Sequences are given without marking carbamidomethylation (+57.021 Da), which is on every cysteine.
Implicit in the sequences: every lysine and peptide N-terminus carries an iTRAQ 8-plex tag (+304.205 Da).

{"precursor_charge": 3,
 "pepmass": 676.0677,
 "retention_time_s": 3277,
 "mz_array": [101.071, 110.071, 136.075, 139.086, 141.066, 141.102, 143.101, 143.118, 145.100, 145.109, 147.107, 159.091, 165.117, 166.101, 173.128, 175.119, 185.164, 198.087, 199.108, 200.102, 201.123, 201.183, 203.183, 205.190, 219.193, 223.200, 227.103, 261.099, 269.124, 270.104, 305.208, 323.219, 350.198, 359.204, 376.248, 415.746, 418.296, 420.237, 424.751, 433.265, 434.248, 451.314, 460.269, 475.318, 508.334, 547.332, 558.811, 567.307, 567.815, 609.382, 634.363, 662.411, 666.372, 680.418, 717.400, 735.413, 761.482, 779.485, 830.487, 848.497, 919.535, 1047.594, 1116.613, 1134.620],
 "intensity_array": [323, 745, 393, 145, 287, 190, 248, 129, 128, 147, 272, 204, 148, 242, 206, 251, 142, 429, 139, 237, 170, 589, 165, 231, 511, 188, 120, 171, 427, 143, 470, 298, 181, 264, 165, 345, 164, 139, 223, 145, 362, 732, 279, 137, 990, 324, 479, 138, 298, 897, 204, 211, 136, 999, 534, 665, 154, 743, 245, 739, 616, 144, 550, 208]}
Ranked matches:
- ELSTIAQSIVATGK [99%]
Elemental formula: C75[13C]14H156N22[15N]2O28 | Theoretical neutral mass: 2025.1931 Da | Explained intensity: 51% | Bonds covered: 13 of 13 | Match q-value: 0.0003 | Protein's organism: Ctenopharyngodon idella
Fragment assignments: 101.071 -> Q immonium, 173.128 -> int LS-CO, 200.102 -> int AQ, 201.123 -> int LS, 305.208 -> tag ion, 434.248 -> b1, 451.314 -> y1, 508.334 -> y2, 547.332 -> b2, 609.382 -> y3, 634.363 -> b3, 662.411 -> y4-H2O, 680.418 -> y4, 717.400 -> b4-H2O, 735.413 -> b4, 761.482 -> y5-H2O, 779.485 -> y5, 830.487 -> b5-H2O, 848.497 -> b5, 919.535 -> b6, 1047.594 -> b7, 1116.613 -> b8-H2O, 1134.620 -> b8

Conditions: Digestion: trypsin. Instrument = Q Exactive.